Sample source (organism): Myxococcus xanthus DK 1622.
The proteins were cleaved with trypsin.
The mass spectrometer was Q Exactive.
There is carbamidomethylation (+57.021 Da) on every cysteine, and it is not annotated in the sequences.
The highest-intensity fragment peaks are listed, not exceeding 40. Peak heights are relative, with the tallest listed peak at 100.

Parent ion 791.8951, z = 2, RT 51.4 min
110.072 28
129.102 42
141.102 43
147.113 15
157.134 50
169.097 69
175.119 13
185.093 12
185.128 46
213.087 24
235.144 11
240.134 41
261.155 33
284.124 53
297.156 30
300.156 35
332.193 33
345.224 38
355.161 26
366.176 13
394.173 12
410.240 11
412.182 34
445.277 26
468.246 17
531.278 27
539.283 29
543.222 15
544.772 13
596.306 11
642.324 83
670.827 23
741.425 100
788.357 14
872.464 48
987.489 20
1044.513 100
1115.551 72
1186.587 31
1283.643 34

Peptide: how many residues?
16 amino acid residues.

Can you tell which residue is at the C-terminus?
Lysine [K].

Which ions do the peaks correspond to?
{"y7": 741.425, "y10": 1044.513, "y13++": 642.324, "y11": 1115.551, "int(PA)": 169.097, "int(DPA)": 284.124, "a2": 157.134, "y8": 872.464, "b2": 185.128, "int(PA-CO)": 141.102, "y1-H2O": 129.102, "int(PAA)": 240.134, "b3": 300.156, "int(PAAGD)": 412.182, "y13": 1283.643, "y3": 332.193, "y2": 261.155, "y12": 1186.587, "int(PAQ)": 297.156, "b6": 539.283, "y4": 445.277, "int(DPAA)": 355.161, "int(DP)": 213.087, "y9": 987.489, "b5": 468.246, "y1": 147.113, "int(PAAGDM)": 543.222, "int(DP-CO)": 185.093, "int(PAQL)": 410.240, "b7": 596.306}

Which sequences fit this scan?
ALDPAAGDMPAQLANK 0.99

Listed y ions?
y1, y2, y3, y4, y7, y8, y9, y10, y11, y12 and y13.

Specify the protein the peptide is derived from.
PBS lyase HEAT-like repeat protein (MXAN_1397, Q1DCG9), residues 99 to 114.

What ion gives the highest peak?
Assignment for m/z 741.425: y7, i.e. the last 7 residues (PAQLANK), charge 1+.

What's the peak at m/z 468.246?
The ion b5 accounts for m/z 468.246: the first 5 residues (ALDPA), charge 1+.